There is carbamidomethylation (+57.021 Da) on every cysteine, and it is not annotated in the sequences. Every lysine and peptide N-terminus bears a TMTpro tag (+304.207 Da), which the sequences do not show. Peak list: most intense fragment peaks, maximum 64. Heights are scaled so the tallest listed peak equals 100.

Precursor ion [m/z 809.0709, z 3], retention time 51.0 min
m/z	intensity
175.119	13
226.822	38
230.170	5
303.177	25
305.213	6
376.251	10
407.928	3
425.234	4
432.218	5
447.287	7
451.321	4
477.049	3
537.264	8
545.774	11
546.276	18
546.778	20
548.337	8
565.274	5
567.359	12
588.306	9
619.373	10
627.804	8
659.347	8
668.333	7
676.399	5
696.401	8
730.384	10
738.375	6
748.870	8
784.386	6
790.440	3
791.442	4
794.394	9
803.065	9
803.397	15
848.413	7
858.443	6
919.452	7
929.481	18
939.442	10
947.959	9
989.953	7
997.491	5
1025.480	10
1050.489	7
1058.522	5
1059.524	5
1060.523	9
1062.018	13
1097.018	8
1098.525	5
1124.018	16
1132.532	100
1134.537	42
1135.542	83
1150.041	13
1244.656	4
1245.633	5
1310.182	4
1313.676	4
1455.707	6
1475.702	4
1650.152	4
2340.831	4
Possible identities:
  AATAGNGNEAAIEAQAAGVEQR with a sodium ion in place of a proton (+21.982 Da) (unlocalised)	90%
Marked peaks: 175.119 [y1], 303.177 [y2], 432.218 [y3], 588.306 [y5], 659.347 [y6], 730.384 [y7], 858.443 [y8], 929.481 [y9], 1058.522 [y10], 1313.676 [y13], 939.442 [y19^2], 989.953 [y20^2], 1025.480 [y21^2], 376.251 [b1], 447.287 [b2], 548.337 [b3], 619.373 [b4], 676.399 [b5], 790.440 [b6], 803.065 [p-H2O^3], 803.397 [p-NH3^3], 305.213 [intact tag], 1059.524 [y10 M+1]

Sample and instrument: The digesting enzyme was trypsin. Run on Orbitrap Fusion Lumos.